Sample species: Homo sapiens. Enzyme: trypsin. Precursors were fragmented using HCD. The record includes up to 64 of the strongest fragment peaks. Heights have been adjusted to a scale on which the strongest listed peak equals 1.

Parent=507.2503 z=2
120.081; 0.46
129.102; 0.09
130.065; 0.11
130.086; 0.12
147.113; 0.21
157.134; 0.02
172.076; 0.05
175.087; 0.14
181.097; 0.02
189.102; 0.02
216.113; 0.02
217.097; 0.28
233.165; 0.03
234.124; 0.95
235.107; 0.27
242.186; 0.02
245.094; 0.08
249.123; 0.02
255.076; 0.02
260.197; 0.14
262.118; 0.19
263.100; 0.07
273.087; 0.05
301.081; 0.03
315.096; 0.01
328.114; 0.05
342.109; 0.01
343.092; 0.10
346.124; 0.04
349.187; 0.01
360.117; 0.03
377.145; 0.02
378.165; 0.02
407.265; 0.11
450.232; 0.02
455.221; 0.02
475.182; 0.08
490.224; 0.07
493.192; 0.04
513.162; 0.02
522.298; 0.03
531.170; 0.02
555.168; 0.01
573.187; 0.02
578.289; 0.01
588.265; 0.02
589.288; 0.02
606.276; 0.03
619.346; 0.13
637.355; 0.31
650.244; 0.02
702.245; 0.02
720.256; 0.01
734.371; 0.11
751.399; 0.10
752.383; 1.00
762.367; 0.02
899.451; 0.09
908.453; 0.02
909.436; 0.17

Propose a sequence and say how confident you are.
NFN[Deamidated]ETFLK
Confidence: 0.99

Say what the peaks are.
120.081 F immonium | 129.102 y1-H2O | 130.086 y1-NH3 | 147.113 y1 | 234.124 a2 | 242.186 y2-H2O | 245.094 b2-NH3 | 249.123 int(TF) | 260.197 y2 | 262.118 b2 | 328.114 int(N[Deamidated]ET-H2O) | 346.124 int(N[Deamidated]ET) | 360.117 b3-NH3 | 377.145 b3 | 378.165 int(ETF) | 407.265 y3 | 450.232 y7++ | 493.192 int(FN[Deamidated]ET) | 619.346 y5-H2O | 637.355 y5 | 734.371 y6-H2O | 752.383 y6 | 899.451 y7

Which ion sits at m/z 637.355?
m/z 637.355 represents y5, namely the last 5 residues (ETFLK), charge 1+.